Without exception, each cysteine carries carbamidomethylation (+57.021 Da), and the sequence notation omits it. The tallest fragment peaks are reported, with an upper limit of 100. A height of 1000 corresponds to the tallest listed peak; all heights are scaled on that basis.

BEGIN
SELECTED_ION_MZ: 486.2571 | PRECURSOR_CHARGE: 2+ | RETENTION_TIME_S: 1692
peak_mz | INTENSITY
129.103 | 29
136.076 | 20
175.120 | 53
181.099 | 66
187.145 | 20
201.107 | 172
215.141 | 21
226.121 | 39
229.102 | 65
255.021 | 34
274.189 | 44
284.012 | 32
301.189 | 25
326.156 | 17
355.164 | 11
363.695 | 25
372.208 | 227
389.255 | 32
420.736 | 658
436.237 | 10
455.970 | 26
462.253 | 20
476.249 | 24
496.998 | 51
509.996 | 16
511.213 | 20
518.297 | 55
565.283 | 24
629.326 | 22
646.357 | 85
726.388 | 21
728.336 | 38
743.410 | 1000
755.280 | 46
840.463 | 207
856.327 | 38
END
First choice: MPPQELTR
Assignment confidence: 99%
Formula: C41H70N12O13S
Calculated mass: 970.4906 Da
Error: +9.3 ppm
Intensity explained: 83%
Order not shown by the fragments: L6-T7
Marked peaks:
y1	175.120
int LT-CO	187.145
a2	201.107
int LT	215.141
int PQ	226.121
b2	229.102
b3	326.156
int PQE	355.164
y6-NH3++	363.695
y6++	372.208
y3	389.255
y7++	420.736
y4	518.297
y5-NH3	629.326
y5	646.357
y6-NH3	726.388
y6	743.410
y7	840.463

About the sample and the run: The biological source of the sample is Homo sapiens. Peptides were fragmented with HCD.